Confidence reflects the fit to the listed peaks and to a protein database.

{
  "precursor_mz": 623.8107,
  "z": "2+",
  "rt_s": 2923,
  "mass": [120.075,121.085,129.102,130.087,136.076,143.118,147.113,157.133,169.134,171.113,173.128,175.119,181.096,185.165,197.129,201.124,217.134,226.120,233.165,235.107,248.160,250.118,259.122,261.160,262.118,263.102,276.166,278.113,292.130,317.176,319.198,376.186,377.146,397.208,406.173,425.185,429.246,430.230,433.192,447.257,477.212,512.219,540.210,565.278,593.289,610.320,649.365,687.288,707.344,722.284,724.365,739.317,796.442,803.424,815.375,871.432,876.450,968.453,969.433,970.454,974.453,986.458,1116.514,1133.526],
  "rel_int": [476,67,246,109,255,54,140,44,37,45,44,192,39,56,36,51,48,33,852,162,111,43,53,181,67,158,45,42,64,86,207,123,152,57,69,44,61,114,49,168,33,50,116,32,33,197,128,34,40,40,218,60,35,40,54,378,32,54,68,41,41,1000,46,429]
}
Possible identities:
* IFDFNYQATK - high, 99%
PTMs: none
Error: +3.1 ppm
Intensity explained: 73%
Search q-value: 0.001
Order not shown by the fragments: none
Ions assigned:
| m/z | ion |
|---|---|
| 129.10 | y(1)-H2O |
| 130.09 | y(1)-NH3 |
| 136.08 | immonium Y |
| 147.11 | y(1) |
| 233.17 | a(2) |
| 235.11 | internal-FD-CO |
| 248.16 | y(2) |
| 250.12 | internal-NY-CO |
| 261.16 | b(2) |
| 262.12 | internal-FN |
| 263.10 | internal-FD |
| 278.11 | internal-NY |
| 292.13 | internal-YQ |
| 319.20 | y(3) |
| 376.19 | b(3) |
| 377.15 | internal-DFN |
| 406.17 | internal-NYQ |
| 425.19 | internal-FNY |
| 429.25 | y(4)-H2O |
| 430.23 | y(4)-NH3 |
| 447.26 | y(4) |
| 477.21 | internal-NYQA |
| 540.21 | internal-DFNY |
| 593.29 | y(5)-NH3 |
| 610.32 | y(5) |
| 724.37 | y(6) |
| 871.43 | y(7) |
| 968.45 | y(8)-H2O |
| 969.43 | y(8)-NH3 |
| 986.46 | y(8) |
| 1133.53 | y(9) |

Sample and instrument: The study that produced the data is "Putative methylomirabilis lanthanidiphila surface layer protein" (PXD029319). This one is from Candidatus Methylomirabilis lanthanidiphila. Recorded for this sample: material: enriched S-layer patches from bioreactor enrichment culture; medium: nitrite mineral medium with methane; extract: S-layer enrichment (SDS boiling, ultracentrifugation). The peptides come from proteins digested with trypsin. The spectra were recorded on Q Exactive.